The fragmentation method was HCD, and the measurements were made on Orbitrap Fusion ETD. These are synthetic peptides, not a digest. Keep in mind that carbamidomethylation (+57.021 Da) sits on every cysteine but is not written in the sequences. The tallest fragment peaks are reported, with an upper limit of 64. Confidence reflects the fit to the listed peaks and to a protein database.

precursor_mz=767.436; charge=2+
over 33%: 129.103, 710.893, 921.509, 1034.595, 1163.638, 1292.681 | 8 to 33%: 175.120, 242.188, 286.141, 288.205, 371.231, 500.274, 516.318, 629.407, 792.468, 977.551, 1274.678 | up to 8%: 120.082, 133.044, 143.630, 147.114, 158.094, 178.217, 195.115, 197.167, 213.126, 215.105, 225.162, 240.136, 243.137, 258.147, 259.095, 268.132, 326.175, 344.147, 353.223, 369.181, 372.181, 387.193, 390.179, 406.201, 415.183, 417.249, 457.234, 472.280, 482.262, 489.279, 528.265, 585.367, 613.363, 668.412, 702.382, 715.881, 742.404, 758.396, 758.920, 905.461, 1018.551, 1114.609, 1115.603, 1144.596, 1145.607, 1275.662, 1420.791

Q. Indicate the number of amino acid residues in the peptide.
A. The peptide is 12 residues long.

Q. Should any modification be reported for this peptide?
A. None.

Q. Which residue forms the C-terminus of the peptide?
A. The residue is arginine (R).

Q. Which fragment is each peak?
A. 158.094: y1-NH3; 175.120: y1; 225.162: b2-NH3; 240.136: internal KE-H2O; 242.188: b2; 243.137: internal EI; 258.147: internal KE; 259.095: internal EE; 288.205: y2; 353.223: b3-H2O; 369.181: internal KEE-H2O; 371.231: b3; 372.181: internal EEI; 387.193: internal KEE; 406.201: internal IEY; 417.249: y3; 472.280: a4; 482.262: b4-H2O; 500.274: b4; 516.318: y4; 585.367: a5; 613.363: b5; 629.407: y5; 702.382: y11-NH3++; 710.893: y11++; 742.404: b6; 758.920: p-NH3++; 792.468: y6; 905.461: b7; 921.509: y7; 1018.551: b8; 1034.595: y8; 1163.638: y9; 1274.678: y10-H2O; 1275.662: y10-NH3; 1292.681: y10

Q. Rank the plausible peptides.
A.
1. IKEEIEYLVELR - 99%